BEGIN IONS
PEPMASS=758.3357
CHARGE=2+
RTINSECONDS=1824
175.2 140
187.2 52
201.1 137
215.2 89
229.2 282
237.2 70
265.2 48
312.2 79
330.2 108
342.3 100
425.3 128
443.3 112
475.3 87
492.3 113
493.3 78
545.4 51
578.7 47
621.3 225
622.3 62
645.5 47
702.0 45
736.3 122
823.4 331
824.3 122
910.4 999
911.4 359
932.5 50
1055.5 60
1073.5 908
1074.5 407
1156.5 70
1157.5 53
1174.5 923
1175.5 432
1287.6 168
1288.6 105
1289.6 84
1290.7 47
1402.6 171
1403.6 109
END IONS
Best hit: IDITYSSDEAMDR
Confidence: very high, 99%
Also possible: none
Monoisotopic mass: 1514.6559 Da; Precursor error: +0.6 ppm; Explained intensity: 88%; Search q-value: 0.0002; Observed mass: 1514.657 Da
Matched peaks: 910.4 is y8; 1174.5 is y10; 1073.5 is y9; 1175.5 is y10 13C; 1074.5 is y9 13C; 911.4 is y8 13C; 823.4 is y7; 229.2 is b2; 621.3 is y5; 1402.6 is y12; 1287.6 is y11; 175.2 is y1; 201.1 is a2; 425.3 is b4-H2O; 824.3 is y7 13C; 736.3 is y6; 492.3 is y4; 443.3 is b4; 1403.6 is y12 13C; 1288.6 is y11 13C; 342.3 is b3; 475.3 is y4-NH3; 1156.5 is y10-H2O; 622.3 is y5 13C; 1055.5 is y9-H2O; 702.0 is y12++

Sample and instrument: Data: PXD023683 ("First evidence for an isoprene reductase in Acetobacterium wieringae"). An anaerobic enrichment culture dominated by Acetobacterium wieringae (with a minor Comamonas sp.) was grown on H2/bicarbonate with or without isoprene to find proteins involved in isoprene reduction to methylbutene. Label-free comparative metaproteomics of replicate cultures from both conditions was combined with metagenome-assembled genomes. Experimental condition: organism: enrichment culture (Acetobacterium wieringae and Comamonas sp.); material: cells; medium: H2/bicarbonate minimal medium; treatment: no isoprene; time: 10 days. Proteins were proteolysed with trypsin. Tandem mass spectra were obtained on Orbitrap Fusion Lumos by means of HCD fragmentation. Fragment masses are of low resolution, good to about 0.5 m/z.